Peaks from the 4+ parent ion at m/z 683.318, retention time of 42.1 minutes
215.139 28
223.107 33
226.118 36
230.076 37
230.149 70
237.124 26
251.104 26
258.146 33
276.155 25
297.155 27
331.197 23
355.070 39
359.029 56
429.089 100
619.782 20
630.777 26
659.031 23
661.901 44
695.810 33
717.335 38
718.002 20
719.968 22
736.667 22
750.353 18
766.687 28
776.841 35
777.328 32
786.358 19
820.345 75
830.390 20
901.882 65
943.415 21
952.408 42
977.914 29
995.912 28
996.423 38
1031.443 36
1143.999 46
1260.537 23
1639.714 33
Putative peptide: ITKTPQASTYSYETSDRC(+57.02)YTTEK
Confidence in the match: 90%
Other candidates: none
PTMs: carbamidomethylation on C18
Calculated monoisotopic mass: 2729.2490 Da
Matched intensity: 41%
Bonds covered: 10 of 22
Organism: Mus musculus
Residues the ladder does not order: I1-T2, K3-T4, P5-Q6, Y12-E13, T14-T21, E22-K23
Labelled peaks:
215.139 b2+
258.146 y2-H2O+
276.155 y2+
297.155 internal PQA
331.197 internal TKT
630.777 y10++
776.841 y12++
820.345 y13++
901.882 y14++
943.415 y15-H2O++
952.408 y15++
995.912 y16++
1031.443 y17++
1143.999 y19++
1260.537 y10+
1639.714 y13+

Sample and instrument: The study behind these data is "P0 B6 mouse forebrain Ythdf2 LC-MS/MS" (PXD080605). The sample under study is from Mus musculus. Experimental condition: strain: C57BL/6; material: forebrain; time: postnatal day 0; genotype: Mettl14 conditional knockout (Nestin-Cre); treatment: Ythdf2 antibody pull-down; extract: co-immunoprecipitation, in-gel digest. Enzymatic digestion was performed using trypsin. Run on Q Exactive Plus, fragmented with HCD.